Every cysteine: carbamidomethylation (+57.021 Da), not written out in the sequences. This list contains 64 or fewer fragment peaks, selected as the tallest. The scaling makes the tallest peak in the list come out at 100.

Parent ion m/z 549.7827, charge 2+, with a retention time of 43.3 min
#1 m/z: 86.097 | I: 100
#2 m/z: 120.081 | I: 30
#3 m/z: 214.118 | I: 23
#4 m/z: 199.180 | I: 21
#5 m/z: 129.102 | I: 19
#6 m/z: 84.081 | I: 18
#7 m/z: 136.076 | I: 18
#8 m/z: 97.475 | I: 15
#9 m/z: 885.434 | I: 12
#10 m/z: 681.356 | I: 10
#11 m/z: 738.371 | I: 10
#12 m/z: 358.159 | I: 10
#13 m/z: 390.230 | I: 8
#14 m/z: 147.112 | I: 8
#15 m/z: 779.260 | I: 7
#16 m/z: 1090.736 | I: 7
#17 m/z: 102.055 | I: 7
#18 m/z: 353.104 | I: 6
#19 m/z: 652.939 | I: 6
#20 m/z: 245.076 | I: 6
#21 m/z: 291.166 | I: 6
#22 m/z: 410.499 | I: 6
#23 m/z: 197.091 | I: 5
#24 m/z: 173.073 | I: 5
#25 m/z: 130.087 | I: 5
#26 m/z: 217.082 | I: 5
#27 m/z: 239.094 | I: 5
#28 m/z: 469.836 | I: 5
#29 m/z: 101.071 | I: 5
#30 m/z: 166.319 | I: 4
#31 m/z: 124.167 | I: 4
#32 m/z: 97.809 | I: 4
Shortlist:
#1 VNFGSGFVGSK, 99%
Modifications: none; Formula: C50H75N13O15; Error: +0.3 ppm; Explained intensity: 38%; Bond coverage: 6 of 10; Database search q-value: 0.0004; Order not fixed by the main ion series: V1-N2, S5-F7, G9-S10
Assigned peaks:
147.112  y1
291.166  y3
390.230  y4
681.356  y7
738.371  y8
885.434  y9
214.118  b2
129.102  y1-H2O
130.087  y1-NH3
197.091  b2-NH3
84.081  Imm-K-NH3
120.081  Imm-F

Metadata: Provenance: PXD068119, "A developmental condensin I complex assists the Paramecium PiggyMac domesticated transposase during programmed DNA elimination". Taxon: Paramecium tetraurelia. Proximity-labelled proteins separated in gel; plugs destained, reduced (DTT), alkylated (IAA), trypsin digested, ZipTip desalted; nano-LC C18 98-min gradient on Q Exactive Plus, positive mode, Top20 HCD DDA. Digestion protease: trypsin.